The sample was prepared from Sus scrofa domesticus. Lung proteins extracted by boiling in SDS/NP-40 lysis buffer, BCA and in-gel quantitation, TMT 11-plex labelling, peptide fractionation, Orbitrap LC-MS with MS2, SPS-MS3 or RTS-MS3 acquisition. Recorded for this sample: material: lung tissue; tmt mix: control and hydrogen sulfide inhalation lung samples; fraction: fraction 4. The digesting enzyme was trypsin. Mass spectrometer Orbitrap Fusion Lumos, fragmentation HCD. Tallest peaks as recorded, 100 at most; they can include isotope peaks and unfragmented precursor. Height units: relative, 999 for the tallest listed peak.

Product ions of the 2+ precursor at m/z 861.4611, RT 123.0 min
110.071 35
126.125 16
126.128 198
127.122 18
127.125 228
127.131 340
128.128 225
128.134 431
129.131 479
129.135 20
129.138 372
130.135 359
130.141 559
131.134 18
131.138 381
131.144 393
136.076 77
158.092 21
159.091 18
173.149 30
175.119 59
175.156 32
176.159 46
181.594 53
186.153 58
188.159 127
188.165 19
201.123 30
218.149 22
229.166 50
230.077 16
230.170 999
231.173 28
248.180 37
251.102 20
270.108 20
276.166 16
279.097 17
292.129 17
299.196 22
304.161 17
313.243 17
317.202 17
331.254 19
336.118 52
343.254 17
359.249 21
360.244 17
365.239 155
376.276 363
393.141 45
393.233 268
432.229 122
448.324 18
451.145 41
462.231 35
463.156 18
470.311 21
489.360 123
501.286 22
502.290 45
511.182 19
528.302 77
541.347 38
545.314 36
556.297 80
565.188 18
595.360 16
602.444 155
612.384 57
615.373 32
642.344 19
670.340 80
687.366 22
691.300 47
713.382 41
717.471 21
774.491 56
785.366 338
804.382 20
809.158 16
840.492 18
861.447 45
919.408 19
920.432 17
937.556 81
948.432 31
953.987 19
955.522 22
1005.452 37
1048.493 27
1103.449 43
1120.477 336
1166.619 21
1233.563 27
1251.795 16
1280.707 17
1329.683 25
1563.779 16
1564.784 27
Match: (tmt)-YYNDYGDIIK(tmt)
Assignment confidence: 0.99
Lower-ranked matches: none found
Modified residues: a TMT 6/10/11-plex tag on the N-terminus and a TMT 6/10/11-plex tag on K10
Chemical formula: C75[13C]8H122N14[15N]2O23
Calculated mass: 1720.9078 Da
Error: -0.1 ppm
Order not fixed by the main ion series: none
Labelled peaks: 230.170 -> intact tag, 130.141 -> reporter ion, 129.131 -> reporter ion, 128.134 -> reporter ion, 131.144 -> reporter ion, 131.138 -> reporter ion, 129.138 -> reporter ion, 376.276 -> y1, 130.135 -> reporter ion, 127.131 -> reporter ion, 785.366 -> b4, 1120.477 -> b7, 393.233 -> b1, 127.125 -> reporter ion, 128.128 -> reporter ion, 126.128 -> reporter ion, 602.444 -> y3, 365.239 -> a1, 489.360 -> y2, 937.556 -> y6, 670.340 -> b3, 556.297 -> b2, 528.302 -> a2, 136.076 -> imm. Y, 774.491 -> y5, 336.118 -> internal DYG, 393.141 -> internal YND, 1103.449 -> b7-17, 451.145 -> internal DYGD, 1005.452 -> b6, 948.432 -> b5, 231.173 -> intact tag+i, 1233.563 -> b8, 1329.683 -> y9, 359.249 -> y1-17, 1166.619 -> y8, 717.471 -> y4, 129.135 -> reporter ion, 251.102 -> internal DY-28, 642.344 -> a3, 131.134 -> reporter ion, 127.122 -> reporter ion, 279.097 -> internal DY, 920.432 -> a5, 126.125 -> reporter ion, 230.077 -> internal ND